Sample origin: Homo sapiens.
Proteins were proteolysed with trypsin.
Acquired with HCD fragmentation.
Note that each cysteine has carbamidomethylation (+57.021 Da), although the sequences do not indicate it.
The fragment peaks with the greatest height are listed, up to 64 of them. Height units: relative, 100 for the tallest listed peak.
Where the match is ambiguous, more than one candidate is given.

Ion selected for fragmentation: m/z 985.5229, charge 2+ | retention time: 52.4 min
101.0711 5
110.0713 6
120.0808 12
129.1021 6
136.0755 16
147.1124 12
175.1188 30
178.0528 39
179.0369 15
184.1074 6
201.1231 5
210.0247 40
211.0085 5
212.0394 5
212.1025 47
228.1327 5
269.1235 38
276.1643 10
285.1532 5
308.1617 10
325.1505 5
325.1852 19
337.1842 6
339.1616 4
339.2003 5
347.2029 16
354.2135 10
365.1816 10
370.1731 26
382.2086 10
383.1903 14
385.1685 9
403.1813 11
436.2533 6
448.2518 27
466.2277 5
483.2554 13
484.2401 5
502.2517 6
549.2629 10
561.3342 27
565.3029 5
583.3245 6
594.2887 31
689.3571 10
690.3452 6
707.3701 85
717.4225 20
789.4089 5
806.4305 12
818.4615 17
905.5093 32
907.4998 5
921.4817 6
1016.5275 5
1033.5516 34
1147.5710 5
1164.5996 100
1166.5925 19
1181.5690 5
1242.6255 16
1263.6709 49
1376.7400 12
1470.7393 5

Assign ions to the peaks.
175.1188 is y1 +R; 276.1643 is y2 +T; 347.2029 is y3 +A; 448.2518 is y4 +T; 561.3342 is y5 +L; 717.4225 is y7 +GV; 818.4615 is y8 +T; 905.5093 is y9 +S; 1033.5516 is y10 +Q; 1164.5996 is y11 +M; 1263.6709 is y12 +V; 1376.7400 is y13 +L; 383.1903 is b4; 594.2887 is b6 +PN; 707.3701 is b7 +L; 806.4305 is b8 +V; 1016.5275 is y10-NH3; 1147.5710 is y11-NH3; 921.4817 is y18-NH3++; 308.1617 is b3-H2O; 365.1816 is b4-H2O; 689.3571 is b7-H2O; 690.3452 is b7-NH3; 789.4089 is b8-NH3; 184.1074 is internal PN-CO; 212.1025 is internal PN; 228.1327 is internal NL; 269.1235 is internal GPN; 325.1852 is internal PNL; 370.1731 is internal TGPN; 382.2086 is internal GPNL; 101.0711 is Imm-Q

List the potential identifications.
(pyro)-QLTGPNLVMQSTGVLTATR (0.99)

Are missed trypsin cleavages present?
Zero.

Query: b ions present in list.
b4, b6, b7 and b8.

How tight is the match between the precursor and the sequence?
Compared with the calculated m/z (985.5224), the error amounts to +0.5 ppm.